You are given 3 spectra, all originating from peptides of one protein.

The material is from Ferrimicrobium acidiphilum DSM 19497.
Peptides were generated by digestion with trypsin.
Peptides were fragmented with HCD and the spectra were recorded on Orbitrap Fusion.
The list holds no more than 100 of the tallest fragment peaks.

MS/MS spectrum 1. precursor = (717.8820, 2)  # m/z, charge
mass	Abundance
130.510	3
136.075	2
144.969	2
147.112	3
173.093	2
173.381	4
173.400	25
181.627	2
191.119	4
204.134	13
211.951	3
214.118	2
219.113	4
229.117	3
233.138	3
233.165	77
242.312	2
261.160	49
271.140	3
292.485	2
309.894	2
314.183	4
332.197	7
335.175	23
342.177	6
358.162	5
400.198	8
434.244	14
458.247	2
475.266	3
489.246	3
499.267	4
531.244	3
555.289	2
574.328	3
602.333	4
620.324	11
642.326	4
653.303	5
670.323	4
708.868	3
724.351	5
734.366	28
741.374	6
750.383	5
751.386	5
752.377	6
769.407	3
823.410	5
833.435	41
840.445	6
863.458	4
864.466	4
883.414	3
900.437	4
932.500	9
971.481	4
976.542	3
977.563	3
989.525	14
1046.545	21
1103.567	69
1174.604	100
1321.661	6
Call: LFAGGGVVNWVMGK
ID confidence: high
Peaks accounted for:
ion	m/z
y(12)+	1174.604
a(2)+	233.165
y(11)+	1103.567
b(2)+	261.160
y(7)+	833.435
y(6)+	734.366
y(3)+	335.175
y(10)+	1046.545
y(9)+	989.525
y(4)+	434.244
y(2)+	204.134
y(5)+	620.324
y(8)+	932.500
VNW internal	400.198
b(3)+	332.197
y(13)+	1321.661
VVNW internal	499.267
FA internal	219.113
b(7)+	602.333
FA-CO internal	191.119
b(3)-H2O+	314.183
GGGV internal	271.140
y(1)+	147.112
VN internal	214.118
Likely interfering peptide: VEEVLLFEADLR, charge 2, m/z 716.89; its peaks: b(2)+ 229.117, b(3)+ 358.162, y(6)+ 750.383, y(7)+ 863.458, y(8)+ 976.542

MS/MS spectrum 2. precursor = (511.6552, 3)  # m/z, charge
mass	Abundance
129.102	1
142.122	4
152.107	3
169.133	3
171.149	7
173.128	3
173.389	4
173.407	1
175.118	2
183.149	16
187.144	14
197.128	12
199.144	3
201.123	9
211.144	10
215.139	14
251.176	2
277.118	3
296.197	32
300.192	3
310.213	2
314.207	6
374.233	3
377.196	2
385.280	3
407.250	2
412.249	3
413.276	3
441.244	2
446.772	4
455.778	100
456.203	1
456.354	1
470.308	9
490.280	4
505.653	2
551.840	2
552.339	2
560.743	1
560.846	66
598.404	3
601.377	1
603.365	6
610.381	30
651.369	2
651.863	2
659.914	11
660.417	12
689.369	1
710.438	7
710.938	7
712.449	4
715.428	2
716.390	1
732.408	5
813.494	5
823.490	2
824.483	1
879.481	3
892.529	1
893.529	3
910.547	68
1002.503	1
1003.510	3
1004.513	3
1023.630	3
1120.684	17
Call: LTVVPIPTNKPVVR
ID confidence: high
Peaks accounted for:
ion	m/z
y(8)++	455.778
y(8)+	910.547
y(10)++	560.846
b(3)-H2O+	296.197
y(11)++	610.381
y(10)+	1120.684
PI-CO internal	183.149
a(2)+	187.144
b(2)+	215.139
b(2)-H2O+	197.128
y(12)++ isotope	660.417
y(12)++	659.914
PI internal	211.144
y(4)+	470.308
TV internal	201.123
y(13)++ isotope	710.938
VV-CO internal	171.149
y(13)++	710.438
b(3)+	314.207
y(7)+	813.494
y(8)-H2O++	446.772
y(6)+	712.449
y(9)+	1023.630
a(4)+	385.280
VV internal	199.144
b(4)+	413.276
TV-CO internal	173.128
y(5)+	598.404
TVV internal	300.192
y(8)-NH3+	893.529
y(1)+	175.118
y(7)++	407.250
PTNK internal	441.244
y(10)-H2O++ isotope	552.339
prec-H2O+++	505.653
y(10)-H2O++	551.840
VPI internal	310.213
y(8)-H2O+	892.529
y(11)-H2O++	601.377

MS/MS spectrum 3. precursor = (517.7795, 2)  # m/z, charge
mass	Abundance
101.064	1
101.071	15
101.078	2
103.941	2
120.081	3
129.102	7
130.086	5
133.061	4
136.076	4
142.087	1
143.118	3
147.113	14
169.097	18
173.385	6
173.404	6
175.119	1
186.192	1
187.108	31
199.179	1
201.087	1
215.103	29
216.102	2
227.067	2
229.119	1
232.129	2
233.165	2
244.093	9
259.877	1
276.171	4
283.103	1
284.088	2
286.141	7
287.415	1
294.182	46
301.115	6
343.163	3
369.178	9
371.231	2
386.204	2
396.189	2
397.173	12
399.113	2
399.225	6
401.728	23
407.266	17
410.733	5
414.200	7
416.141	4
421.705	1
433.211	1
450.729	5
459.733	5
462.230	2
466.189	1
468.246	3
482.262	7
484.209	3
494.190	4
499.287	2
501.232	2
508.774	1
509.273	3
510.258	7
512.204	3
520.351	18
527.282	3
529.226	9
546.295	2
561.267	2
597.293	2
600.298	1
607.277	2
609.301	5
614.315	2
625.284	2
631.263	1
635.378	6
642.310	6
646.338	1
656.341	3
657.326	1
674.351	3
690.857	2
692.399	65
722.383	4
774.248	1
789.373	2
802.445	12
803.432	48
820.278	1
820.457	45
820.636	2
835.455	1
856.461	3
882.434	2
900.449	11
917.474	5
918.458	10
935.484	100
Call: VDQGDLIFK
ID confidence: high
Peaks accounted for:
ion	m/z
y(8)+	935.484
y(6)+	692.399
y(7)-NH3+	803.432
y(2)+	294.182
y(7)+	820.457
a(2)+	187.108
b(2)+	215.103
y(7)-H2O++	401.728
y(4)+	520.351
y(3)+	407.266
imm Q	101.071
y(1)+	147.113
y(7)-H2O+	802.445
y(8)-NH3+	918.458
DQ internal	244.093
GDL internal	286.141
y(1)-H2O+	129.102
QGDL internal	414.200
GDLI internal	399.225
y(5)+	635.378
DQG internal	301.115
y(7)++	410.733
y(8)-NH3++	459.733
y(8)-H2O+	917.474
y(1)-NH3+	130.086
y(2)-H2O+	276.171
DQGD internal	416.141
b(3)+	343.163
y(8)++	468.246
imm F	120.081
DL internal	229.119
prec-H2O++	508.774

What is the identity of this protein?
Protein translocase subunit SecA (secA, A0A0D8FVV7).

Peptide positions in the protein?
LTVVPIPTNKPVVR (388-401), VDQGDLIFK (402-410), LFAGGGVVNWVMGK (591-604).

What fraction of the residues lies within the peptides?
37 of 912 amino acid residues (4%).